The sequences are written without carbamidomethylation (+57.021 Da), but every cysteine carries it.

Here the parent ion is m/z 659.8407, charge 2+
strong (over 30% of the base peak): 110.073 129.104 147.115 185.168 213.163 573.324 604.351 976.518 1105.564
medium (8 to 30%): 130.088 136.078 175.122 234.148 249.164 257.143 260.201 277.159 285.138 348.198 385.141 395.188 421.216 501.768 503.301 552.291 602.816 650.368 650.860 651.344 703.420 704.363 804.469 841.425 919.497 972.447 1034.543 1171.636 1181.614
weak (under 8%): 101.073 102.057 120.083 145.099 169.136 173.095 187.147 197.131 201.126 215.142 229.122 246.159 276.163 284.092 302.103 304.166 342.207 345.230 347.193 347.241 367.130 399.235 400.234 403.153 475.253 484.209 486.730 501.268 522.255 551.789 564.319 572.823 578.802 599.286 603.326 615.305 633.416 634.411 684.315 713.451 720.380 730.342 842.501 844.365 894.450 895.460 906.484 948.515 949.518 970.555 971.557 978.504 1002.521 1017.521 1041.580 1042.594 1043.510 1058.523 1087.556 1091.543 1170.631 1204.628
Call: HFQSVMNQLSK
Chance of being right: 99%
Next best: nothing close
Mods: none; Chemical formula: C57H91N17O17S; Precursor error: +12.8 ppm; Bond coverage: 8 of 10; Source protein: Glutamyl-tRNA reductase (hemA, A0AAW8RF38); Taxon: Carnobacterium divergens; Stretches of unproven order: S4-V5, N7-Q8
Ions assigned: 101.073 = Imm-Q; 110.073 = Imm-H; 120.083 = Imm-F; 129.104 = y1-H2O; 130.088 = y1-NH3; 147.115 = y1; 234.148 = y2; 257.143 = a2; 285.138 = b2; 395.188 = b3-H2O; 486.730 = b8(2+); 720.380 = y6; 730.342 = b6; 906.484 = y8; 972.447 = b8; 1017.521 = y9-NH3; 1034.543 = y9; 1181.614 = y10
Likely co-fragmented peptide: LVEGDTVTGTVAR/2 at m/z 659.36, with 175.122 = y1; 213.163 = b2; 246.159 = y2; 342.207 = b3; 345.230 = y3; 503.301 = y5; 604.351 = y6; 615.305 = b6; 703.420 = y7; 804.469 = y8; 919.497 = y9; 976.518 = y10; 1105.564 = y11; 1204.628 = y12

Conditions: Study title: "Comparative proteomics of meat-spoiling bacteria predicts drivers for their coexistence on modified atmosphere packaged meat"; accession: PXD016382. The sample: material: bacterial cells; medium: meat simulation medium; time: exponential growth phase. The digesting enzyme was trypsin. Acquisition details: instrument Q Exactive HF-X, fragmentation HCD.